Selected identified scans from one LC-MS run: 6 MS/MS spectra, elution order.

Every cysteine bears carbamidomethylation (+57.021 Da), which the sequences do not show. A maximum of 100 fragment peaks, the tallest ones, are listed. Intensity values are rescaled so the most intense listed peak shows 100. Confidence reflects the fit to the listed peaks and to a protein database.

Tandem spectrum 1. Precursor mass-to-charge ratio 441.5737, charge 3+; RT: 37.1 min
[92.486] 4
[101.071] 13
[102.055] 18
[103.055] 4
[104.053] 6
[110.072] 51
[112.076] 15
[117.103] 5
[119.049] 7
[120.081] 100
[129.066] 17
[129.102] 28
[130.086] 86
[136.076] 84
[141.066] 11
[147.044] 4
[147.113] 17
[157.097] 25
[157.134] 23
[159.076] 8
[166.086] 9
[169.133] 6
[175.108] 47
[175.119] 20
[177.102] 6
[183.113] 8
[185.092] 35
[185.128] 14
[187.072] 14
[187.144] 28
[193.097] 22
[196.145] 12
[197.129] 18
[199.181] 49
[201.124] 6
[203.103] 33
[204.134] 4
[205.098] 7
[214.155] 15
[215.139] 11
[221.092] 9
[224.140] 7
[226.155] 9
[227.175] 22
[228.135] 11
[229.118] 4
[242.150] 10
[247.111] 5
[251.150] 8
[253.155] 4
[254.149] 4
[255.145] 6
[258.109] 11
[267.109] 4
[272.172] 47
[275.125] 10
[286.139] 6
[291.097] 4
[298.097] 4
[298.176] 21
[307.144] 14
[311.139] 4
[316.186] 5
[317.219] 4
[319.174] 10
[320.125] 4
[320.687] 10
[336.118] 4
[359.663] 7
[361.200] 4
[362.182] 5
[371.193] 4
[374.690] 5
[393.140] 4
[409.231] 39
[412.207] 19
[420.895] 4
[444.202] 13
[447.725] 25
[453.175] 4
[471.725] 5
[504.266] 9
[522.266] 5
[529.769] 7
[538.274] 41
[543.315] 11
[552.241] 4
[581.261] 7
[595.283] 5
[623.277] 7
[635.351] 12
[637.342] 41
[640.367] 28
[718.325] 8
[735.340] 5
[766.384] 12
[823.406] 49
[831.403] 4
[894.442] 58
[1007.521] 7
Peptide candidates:
#1 TTLLAGEVEHPR (99%)
Assignments: y8 = 894.442 | immonium H = 110.072 | y7 = 823.406 | y2 = 272.172 | a2 = 175.108 | y5 = 637.342 | y4 = 538.274 | y3 = 409.231 | b2-H2O = 185.092 | b2 = 203.103 | y8^2 = 447.725 | b3-H2O = 298.176 | y1 = 175.119 | y7^2 = 412.207 | immonium E = 102.055 | y6 = 766.384 | int AGE = 258.109 | int LAG = 242.150 | y5^2 = 319.174 | y9^2 = 504.266 | y9 = 1007.521 | int GEV = 286.139 | y2-NH3 = 255.145 | b3 = 316.186 | y6-H2O^2 = 374.690 | int LAGE = 371.193
Further peaks fit a co-eluting peptide: YGYDGFVQLHHHCK/4 at m/z 440.95, with y1 = 147.113 | b2 = 221.092 | y2 = 307.144 | y3 = 444.202 | y4 = 581.261 | y5 = 718.325 | y6 = 831.403

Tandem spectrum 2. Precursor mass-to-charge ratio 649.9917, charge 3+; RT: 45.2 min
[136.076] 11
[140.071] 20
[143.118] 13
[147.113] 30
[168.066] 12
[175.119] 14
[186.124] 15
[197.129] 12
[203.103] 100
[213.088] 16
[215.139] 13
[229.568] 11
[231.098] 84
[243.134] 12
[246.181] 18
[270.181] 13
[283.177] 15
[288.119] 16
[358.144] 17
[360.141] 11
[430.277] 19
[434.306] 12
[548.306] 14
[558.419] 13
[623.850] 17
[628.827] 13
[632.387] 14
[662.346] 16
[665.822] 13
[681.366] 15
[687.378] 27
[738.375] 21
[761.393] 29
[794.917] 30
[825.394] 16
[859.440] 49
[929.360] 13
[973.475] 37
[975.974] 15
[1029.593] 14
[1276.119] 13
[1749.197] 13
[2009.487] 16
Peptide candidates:
#1 TEELDDSRLQVNSSQVK (90%)
Assignments: a2 = 203.103 | b2 = 231.098 | y15^2 = 859.440 | y14^2 = 794.917 | y1 = 147.113 | y13^2 = 738.375 | y2 = 246.181 | y6 = 662.346 | b2-H2O = 213.088 | y5 = 548.306 | int EL-CO = 215.139 | int EL = 243.134 | b3 = 360.141

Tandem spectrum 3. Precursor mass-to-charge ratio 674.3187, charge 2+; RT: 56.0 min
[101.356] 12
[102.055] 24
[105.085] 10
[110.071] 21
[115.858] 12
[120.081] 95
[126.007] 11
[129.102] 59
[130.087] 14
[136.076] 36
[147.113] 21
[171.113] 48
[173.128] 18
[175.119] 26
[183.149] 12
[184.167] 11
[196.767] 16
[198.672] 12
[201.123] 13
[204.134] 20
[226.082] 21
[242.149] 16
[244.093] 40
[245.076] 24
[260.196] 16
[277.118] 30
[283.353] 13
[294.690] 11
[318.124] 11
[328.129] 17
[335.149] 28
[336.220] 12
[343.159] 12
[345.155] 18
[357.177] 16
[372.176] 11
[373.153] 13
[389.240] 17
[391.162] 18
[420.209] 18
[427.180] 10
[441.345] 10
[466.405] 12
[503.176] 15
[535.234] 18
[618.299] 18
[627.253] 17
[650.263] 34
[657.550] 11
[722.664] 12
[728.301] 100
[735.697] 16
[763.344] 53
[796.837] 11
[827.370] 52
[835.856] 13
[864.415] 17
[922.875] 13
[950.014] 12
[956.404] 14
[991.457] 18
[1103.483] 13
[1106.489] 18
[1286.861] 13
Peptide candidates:
#1 IGADEVIDDTDGK (99%)
Assignments: y1-H2O = 129.102 | y7 = 763.344 | b2 = 171.113 | int GAD = 244.093 | y6 = 650.263 | immonium E = 102.055 | y1 = 147.113 | y2 = 204.134 | y5 = 535.234 | y4 = 420.209 | y9 = 991.457 | y10 = 1106.489 | b3 = 242.149 | b4 = 357.177 | y1-NH3 = 130.087

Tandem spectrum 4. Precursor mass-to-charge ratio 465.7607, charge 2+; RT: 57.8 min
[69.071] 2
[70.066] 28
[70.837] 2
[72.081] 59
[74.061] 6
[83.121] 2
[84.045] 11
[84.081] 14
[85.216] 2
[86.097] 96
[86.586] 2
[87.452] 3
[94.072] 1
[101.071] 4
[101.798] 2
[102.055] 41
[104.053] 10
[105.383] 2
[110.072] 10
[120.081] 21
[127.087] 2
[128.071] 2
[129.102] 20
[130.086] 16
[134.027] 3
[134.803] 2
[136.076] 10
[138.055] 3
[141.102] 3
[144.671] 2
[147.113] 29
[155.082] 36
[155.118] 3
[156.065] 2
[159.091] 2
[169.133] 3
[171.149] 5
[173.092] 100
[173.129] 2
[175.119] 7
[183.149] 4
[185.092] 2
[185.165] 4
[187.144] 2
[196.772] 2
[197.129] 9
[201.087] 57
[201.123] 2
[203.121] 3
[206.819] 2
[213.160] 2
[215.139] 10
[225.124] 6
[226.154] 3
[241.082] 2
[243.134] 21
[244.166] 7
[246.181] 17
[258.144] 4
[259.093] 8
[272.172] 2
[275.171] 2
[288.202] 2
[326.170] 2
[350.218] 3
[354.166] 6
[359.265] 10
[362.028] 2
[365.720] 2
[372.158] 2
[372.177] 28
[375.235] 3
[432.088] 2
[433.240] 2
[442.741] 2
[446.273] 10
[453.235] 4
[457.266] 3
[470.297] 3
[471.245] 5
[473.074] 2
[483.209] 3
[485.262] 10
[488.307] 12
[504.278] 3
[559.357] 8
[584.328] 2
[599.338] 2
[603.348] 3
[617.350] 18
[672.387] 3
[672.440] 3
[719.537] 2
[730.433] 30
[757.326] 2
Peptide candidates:
#1 AELEELVK (99%)
Assignments: a2 = 173.092 | immonium L/I = 86.097 | immonium V = 72.081 | b2 = 201.087 | immonium E = 102.055 | y6 = 730.433 | y1 = 147.113 | int ELE = 372.177 | int EL = 243.134 | y1-H2O = 129.102 | y5 = 617.350 | y2 = 246.181 | y1-NH3 = 130.086 | immonium K-NH3 = 84.081 | y4 = 488.307 | immonium E-H2O = 84.045 | y3 = 359.265 | int LEEL = 485.262 | int EL-CO = 215.139 | int EE = 259.093 | int EL-H2O = 225.124 | int ELE-H2O = 354.166 | int EELV = 471.245 | int LV-CO = 185.165 | y4-H2O = 470.297 | y5-H2O = 599.338 | y6^2 = 365.720 | int LV = 213.160 | int EE-H2O = 241.082

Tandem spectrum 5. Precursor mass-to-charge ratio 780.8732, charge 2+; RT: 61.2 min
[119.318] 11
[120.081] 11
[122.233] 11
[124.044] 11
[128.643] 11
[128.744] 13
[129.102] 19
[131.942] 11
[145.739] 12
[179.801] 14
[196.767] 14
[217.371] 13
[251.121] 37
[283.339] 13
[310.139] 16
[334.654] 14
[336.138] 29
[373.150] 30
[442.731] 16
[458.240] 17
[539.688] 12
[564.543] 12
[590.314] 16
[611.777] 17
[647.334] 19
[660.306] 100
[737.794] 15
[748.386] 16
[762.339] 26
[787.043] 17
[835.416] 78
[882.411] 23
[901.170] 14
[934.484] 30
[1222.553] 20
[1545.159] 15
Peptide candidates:
#1 MFGAGYVSTGGPSTTK (90%)
Assignments: y9 = 835.416 | a2 = 251.121 | y10 = 934.484 | b3 = 336.138 | y1-H2O = 129.102 | y7 = 647.334 | y6 = 590.314 | y8 = 748.386 | immonium F = 120.081

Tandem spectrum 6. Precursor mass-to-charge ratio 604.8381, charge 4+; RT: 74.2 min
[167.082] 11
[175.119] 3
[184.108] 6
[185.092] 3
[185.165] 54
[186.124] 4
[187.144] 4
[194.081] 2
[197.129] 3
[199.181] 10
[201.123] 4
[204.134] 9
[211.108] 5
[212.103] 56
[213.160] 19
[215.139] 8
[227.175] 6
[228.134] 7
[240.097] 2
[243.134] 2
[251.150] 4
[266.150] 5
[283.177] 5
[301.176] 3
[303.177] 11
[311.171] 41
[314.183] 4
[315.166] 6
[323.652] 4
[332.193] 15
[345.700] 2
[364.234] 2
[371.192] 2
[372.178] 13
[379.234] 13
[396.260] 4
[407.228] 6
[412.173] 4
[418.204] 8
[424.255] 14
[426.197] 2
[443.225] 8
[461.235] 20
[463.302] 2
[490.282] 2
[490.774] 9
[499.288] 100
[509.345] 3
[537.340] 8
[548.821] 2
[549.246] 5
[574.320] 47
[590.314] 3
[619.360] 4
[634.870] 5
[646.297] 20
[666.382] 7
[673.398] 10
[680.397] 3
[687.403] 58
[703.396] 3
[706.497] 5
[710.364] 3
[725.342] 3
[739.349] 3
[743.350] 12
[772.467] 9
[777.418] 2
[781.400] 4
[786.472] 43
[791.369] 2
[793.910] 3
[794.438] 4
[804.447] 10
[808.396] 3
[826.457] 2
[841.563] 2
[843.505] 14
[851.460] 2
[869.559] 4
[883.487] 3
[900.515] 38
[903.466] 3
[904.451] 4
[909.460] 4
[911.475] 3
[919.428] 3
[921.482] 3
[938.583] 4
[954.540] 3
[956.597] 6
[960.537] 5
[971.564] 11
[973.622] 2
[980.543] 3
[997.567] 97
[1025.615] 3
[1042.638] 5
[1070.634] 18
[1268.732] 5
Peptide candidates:
#1 VQQAELHTGALPSIQAVALRGEK (90%)
Assignments: y8 = 843.505 | y9 = 971.564 | y6 = 673.398 | y7 = 772.467 | b2 = 228.134 | y3-H2O = 315.166 | b2-NH3 = 211.108 | y12 = 1268.732 | y12^2 = 634.870 | y9-NH3 = 954.540
Further peaks fit a co-eluting peptide: IVPNVLLEQGK/2 at m/z 605.36, with y2 = 204.134 | b2 = 213.160 | y3 = 332.193 | b4 = 424.255 | y4 = 461.235 | y5 = 574.320 | y6 = 687.403 | y7 = 786.472 | y8 = 900.515 | y9 = 997.567

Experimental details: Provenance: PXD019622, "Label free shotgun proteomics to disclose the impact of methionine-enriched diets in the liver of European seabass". Sampled organism(s): Dicentrarchus labrax. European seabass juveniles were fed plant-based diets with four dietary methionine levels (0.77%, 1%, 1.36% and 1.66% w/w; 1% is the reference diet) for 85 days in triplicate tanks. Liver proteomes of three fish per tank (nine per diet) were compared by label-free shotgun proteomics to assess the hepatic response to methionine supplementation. Conditions of this sample: material: liver; time: 85 days of feeding. The protein sample was treated with trypsin for digestion. Spectrometer: Q Exactive.